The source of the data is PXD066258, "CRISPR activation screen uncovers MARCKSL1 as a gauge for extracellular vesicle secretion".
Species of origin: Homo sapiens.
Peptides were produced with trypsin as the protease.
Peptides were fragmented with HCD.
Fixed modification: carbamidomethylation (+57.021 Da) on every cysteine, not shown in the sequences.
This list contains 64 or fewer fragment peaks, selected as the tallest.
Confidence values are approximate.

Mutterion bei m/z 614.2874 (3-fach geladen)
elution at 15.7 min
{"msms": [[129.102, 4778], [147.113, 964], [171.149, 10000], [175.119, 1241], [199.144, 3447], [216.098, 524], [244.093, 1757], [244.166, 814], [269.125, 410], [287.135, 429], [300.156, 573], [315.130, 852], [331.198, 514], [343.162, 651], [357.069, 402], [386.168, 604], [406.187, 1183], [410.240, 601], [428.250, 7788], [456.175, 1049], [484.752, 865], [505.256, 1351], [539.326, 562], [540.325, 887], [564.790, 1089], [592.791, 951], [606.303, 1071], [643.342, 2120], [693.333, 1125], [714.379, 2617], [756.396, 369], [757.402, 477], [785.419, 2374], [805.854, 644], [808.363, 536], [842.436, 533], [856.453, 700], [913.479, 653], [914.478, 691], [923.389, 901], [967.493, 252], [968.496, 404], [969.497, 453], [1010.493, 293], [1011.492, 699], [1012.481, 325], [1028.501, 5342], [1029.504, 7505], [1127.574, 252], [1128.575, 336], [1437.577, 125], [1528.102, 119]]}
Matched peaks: 175.119 y1 | 406.187 y3 | 505.256 y4 | 606.303 y5 | 693.333 y6 | 808.363 y7 | 923.389 y8
Possible sequences:
1. KFKEQEQDDSTVACR, probability 90%
Calculated monoisotopic mass: 1839.8421 Da; Bond coverage: 7 of 14; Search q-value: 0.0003; Protein match: Lysine-specific demethylase 3B (KDM3B, Q7LBC6); Order not fixed by the main ion series: K1-Q7, A13-C14